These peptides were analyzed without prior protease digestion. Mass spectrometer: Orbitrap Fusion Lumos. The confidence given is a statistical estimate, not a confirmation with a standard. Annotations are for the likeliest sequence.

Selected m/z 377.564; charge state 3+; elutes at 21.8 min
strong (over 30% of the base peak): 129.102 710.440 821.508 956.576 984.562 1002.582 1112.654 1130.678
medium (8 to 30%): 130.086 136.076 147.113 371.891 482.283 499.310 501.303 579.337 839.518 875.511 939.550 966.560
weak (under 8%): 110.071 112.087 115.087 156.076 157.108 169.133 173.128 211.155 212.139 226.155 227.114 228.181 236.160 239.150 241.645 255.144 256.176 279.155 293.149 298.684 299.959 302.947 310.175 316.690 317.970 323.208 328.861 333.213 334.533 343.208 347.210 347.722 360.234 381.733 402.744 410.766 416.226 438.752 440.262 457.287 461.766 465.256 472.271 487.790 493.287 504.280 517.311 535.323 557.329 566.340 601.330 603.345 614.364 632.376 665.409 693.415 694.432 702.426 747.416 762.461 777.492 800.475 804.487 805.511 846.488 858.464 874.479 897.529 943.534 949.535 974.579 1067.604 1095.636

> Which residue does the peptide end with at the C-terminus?
K = lysine.

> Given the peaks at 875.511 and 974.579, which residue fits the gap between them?
With a residue mass of 99.068, valine (V) matches the gap of 99.068.

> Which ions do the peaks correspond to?
147.11 (y(1) +K), 310.18 (y(2) +Y), 535.32 (y(4) +PK), 632.38 (y(5) +P), 316.69 (y(5)(2+)), 875.51 (y(7) +SR), 974.58 (y(8) +V), 487.79 (y(8)(2+)), 256.18 (b(2) +RV), 343.21 (b(3) +S), 499.31 (b(4) +R), 298.68 (b(5)(2+) +P), 693.42 (b(6) +P), 347.21 (b(6)(2+)), 821.51 (b(7) +K), 984.56 (b(8) +Y), 129.10 (y(1)-18), 130.09 (y(1)-17), 293.15 (y(2)-17), 517.31 (y(4)-18), 239.15 (b(2)-17), 482.28 (b(4)-17), 241.65 (b(4)-17(2+)), 579.34 (b(5)-17), 804.49 (b(7)-17), 402.74 (b(7)-17(2+)), 966.56 (b(8)-18), 228.18 (a(2)), 956.58 (a(8)), 371.89 (parent-17(3+)), 1130.68 (parent), 226.16 (internal PK), 323.21 (internal PPK), 440.26 (internal VSRP), 112.09 (Imm-R-17), 136.08 (Imm-Y)

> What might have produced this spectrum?
RVSRPPKYK, secure

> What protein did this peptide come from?
Zinc finger protein 839 (ZNF839, A8K0R7), residues 136 to 144.

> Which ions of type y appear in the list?
y1, y2, y4, y5, y7 and y8.

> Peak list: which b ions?
b2, b3, b4, b5, b6, b7 and b8.